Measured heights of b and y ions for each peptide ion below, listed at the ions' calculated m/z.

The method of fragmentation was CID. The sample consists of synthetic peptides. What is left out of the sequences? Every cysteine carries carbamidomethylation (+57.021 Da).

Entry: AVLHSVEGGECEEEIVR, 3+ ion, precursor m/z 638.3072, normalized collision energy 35
274.187 35 y2
284.197 3 b3
304.182 2 b6²⁺
323.182 3 y5²⁺
387.271 37 y3
397.214 1 b8²⁺
421.256 3 b4
425.725 9 b9²⁺
467.719 85 y7²⁺
490.246 57 b10²⁺
508.288 4 b5
516.314 50 y4
532.240 8 y8²⁺
560.751 7 y9²⁺
570.261 59 b11²⁺
589.261 63 y10²⁺
607.356 22 b6
645.357 59 y5
653.783 16 y11²⁺
699.304 42 b13²⁺
703.317 2 y12²⁺
736.399 47 b7
763.825 69 b14²⁺
774.399 63 y6
793.420 15 b8
815.362 6 y14²⁺
820.367 83 b15²⁺
850.442 19 b9
869.901 100 b16²⁺
871.904 17 y15²⁺
921.439 1 y16²⁺
934.430 46 y7
979.484 57 b10
1063.472 3 y8
1120.494 1 y9
1139.515 5 b11
1177.515 3 y10
1268.558 5 b12
1397.600 2 b13
1492.658 1 y13
1526.643 1 b14

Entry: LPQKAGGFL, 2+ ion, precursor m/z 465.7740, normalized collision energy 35
132.102 1 y1
211.144 3 b2
234.152 1 b4²⁺
279.170 1 y2
298.182 1 b6²⁺
326.692 1 b7²⁺
336.192 1 y3
339.203 1 b3
360.706 3 y7²⁺
393.213 1 y4
400.227 6 b8²⁺
409.232 100 y8²⁺
464.250 1 y5
467.298 1 b4
538.335 1 b5
592.345 4 y6
595.356 1 b6
652.378 1 b7
720.404 9 y7
799.446 6 b8
817.457 4 y8

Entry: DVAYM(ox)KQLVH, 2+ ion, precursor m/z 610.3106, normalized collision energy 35
215.103 15 b2
255.145 15 y2
286.140 19 b3
312.695 1 y5²⁺
368.229 10 y3
386.213 7 y6²⁺
426.700 3 b7²⁺
449.203 8 b4
467.744 43 y7²⁺
483.242 5 b8²⁺
496.288 13 y4
503.263 88 y8²⁺
552.797 54 y9²⁺
596.238 10 b5
624.383 27 y5
724.333 5 b6
771.418 36 y6
852.392 14 b7
934.482 27 y7
965.476 22 b8
1005.519 20 y8
1064.544 100 b9
1104.587 1 y9

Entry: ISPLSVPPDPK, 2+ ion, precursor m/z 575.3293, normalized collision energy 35
201.123 1 b2
244.166 8 y2
277.153 1 y5²⁺
298.176 1 b3
359.193 1 y3
370.203 1 y7²⁺
411.260 3 b4
426.745 1 y8²⁺
456.245 1 y4
475.271 100 y9²⁺
498.292 2 b5
518.787 5 y10²⁺
553.298 29 y5
597.361 19 b6
652.366 4 y6
694.413 1 b7
739.398 6 y7
791.466 1 b8
852.483 1 y8
906.493 9 b9
949.535 6 y9
1003.546 1 b10
1036.567 1 y10

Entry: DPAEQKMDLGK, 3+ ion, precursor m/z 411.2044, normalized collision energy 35
147.113 2 y1
159.113 1 y3²⁺
204.134 3 y2
213.087 13 b2
282.147 5 y5²⁺
284.124 11 b3
317.218 23 y3
335.164 2 b6²⁺
346.194 6 y6²⁺
413.167 1 b4
432.245 15 y4
458.197 15 b8²⁺
474.745 11 y8²⁺
510.263 100 y9²⁺
514.740 2 b9²⁺
541.225 3 b5
543.250 2 b10²⁺
558.790 9 y10²⁺
563.286 12 y5
669.320 3 b6
691.381 2 y6
800.361 1 b7
819.439 1 y7
915.388 1 b8
1019.519 1 y9

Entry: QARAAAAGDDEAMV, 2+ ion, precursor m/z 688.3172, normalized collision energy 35
200.103 1 b2
249.127 7 y2
320.164 2 y3
356.204 3 b3
406.704 1 b9²⁺
427.241 3 b4
449.206 1 y4
464.218 4 b10²⁺
498.278 6 b5
528.739 6 b11²⁺
564.233 57 y5
564.257 57 b12²⁺
569.315 9 b6
624.288 7 y13²⁺
629.778 100 b13²⁺
640.353 15 b7
679.260 21 y6
697.374 1 b8
736.282 5 y7
807.319 9 y8
812.401 5 b9
878.356 5 y9
927.428 4 b10
949.393 1 y10
1020.430 2 y11
1056.470 11 b11
1127.508 21 b12
1176.531 1 y12
1258.548 1 b13

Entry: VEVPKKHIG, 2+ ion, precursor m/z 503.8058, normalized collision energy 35
189.123 3 y2
229.118 52 b2
277.171 1 b5²⁺
291.690 2 y5²⁺
326.182 9 y3
328.187 10 b3
340.216 19 y6²⁺
389.750 100 y7²⁺
409.748 3 b7²⁺
425.239 1 b4
454.272 12 y8²⁺
454.277 12 y4
466.290 28 b8²⁺
553.334 1 b5
582.372 4 y5
679.425 71 y6
681.429 9 b6
778.493 13 y7
818.488 1 b7
907.536 1 y8

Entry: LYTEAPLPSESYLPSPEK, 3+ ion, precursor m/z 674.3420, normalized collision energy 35
230.624 1 y4²⁺
276.155 1 y2
277.155 2 b2
279.150 4 y5²⁺
335.692 2 y6²⁺
373.208 13 y3
378.202 1 b3
417.224 3 y7²⁺
460.240 11 y4
507.245 2 b4
525.261 3 y9²⁺
557.293 100 y5
568.777 1 y10²⁺
578.282 4 b5
617.304 19 y11²⁺
670.377 1 y6
722.372 7 y13²⁺
757.891 2 y14²⁺
788.419 6 b7
833.440 14 y7
872.936 4 y16²⁺
920.472 9 y8
954.467 4 y17²⁺
972.504 1 b9
1049.515 2 y9
1101.546 1 b10
1136.547 1 y10
1188.578 1 b11
1233.600 1 y11
1351.642 1 b12
1464.726 1 b13

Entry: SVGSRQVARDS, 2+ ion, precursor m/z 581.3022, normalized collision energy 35
187.108 1 b2
221.077 2 y2
244.129 1 b3
244.135 1 b5²⁺
274.145 1 y5²⁺
308.164 1 b6²⁺
331.161 1 b4
338.175 1 y6²⁺
377.178 2 y3
393.217 1 b8²⁺
416.225 2 y7²⁺
448.215 3 y4
459.741 4 y8²⁺
471.267 16 b9²⁺
487.262 9 b5
488.252 8 y9²⁺
528.781 100 b10²⁺
537.786 54 y10²⁺
547.283 6 y5
615.321 1 b6
675.342 3 y6
714.389 3 b7
785.426 4 b8
831.443 1 y7
918.475 2 y8
941.528 1 b9
975.497 1 y9
1056.554 1 b10

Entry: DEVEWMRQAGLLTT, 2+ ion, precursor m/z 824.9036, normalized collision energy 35
245.077 1 b2
334.197 6 y3
344.145 1 b3
430.253 1 y8²⁺
447.281 1 y4
473.188 2 b4
504.303 4 y5
537.737 1 b8²⁺
573.256 1 b9²⁺
575.340 2 y6
588.813 1 y10²⁺
601.767 3 b10²⁺
653.335 1 y11²⁺
658.309 58 b11²⁺
702.869 1 y12²⁺
703.398 3 y7
714.851 71 b12²⁺
765.375 100 b13²⁺
790.308 4 b6
859.500 7 y8
946.409 4 b7
990.540 4 y9
1074.467 6 b8
1145.504 22 b9
1176.619 4 y10
1202.526 8 b10
1305.662 2 y11
1315.610 41 b11
1404.730 1 y12
1428.694 16 b12
1529.742 1 b13

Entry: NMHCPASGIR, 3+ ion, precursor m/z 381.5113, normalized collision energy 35
173.116 3 y3²⁺
175.119 1 y1
192.078 1 b3²⁺
216.632 7 y4²⁺
246.091 4 b2
252.150 1 y5²⁺
272.094 2 b4²⁺
288.203 4 y2
300.677 7 y6²⁺
320.620 6 b5²⁺
345.224 27 y3
356.139 57 b6²⁺
383.150 1 b3
399.655 7 b7²⁺
428.165 1 b8²⁺
432.257 100 y4
449.222 31 y8²⁺
484.707 1 b9²⁺
503.294 6 y5
514.742 15 y9²⁺
543.180 6 b4
600.346 2 y6
640.233 1 b5
711.270 3 b6
760.377 1 y7
798.302 1 b7
855.324 1 b8

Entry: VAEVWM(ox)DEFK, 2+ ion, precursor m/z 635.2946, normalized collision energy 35
171.113 1 b2
294.181 9 y2
300.155 26 b3
343.147 1 y5²⁺
399.224 20 b4
423.224 3 y3
436.186 10 y6²⁺
538.251 15 y4
550.242 21 y8²⁺
585.303 16 b5
585.760 16 y9²⁺
685.286 28 y5
732.339 6 b6
847.365 3 b7
871.365 100 y6
970.434 40 y7
976.408 8 b8
1099.476 30 y8
1123.476 7 b9
1170.514 5 y9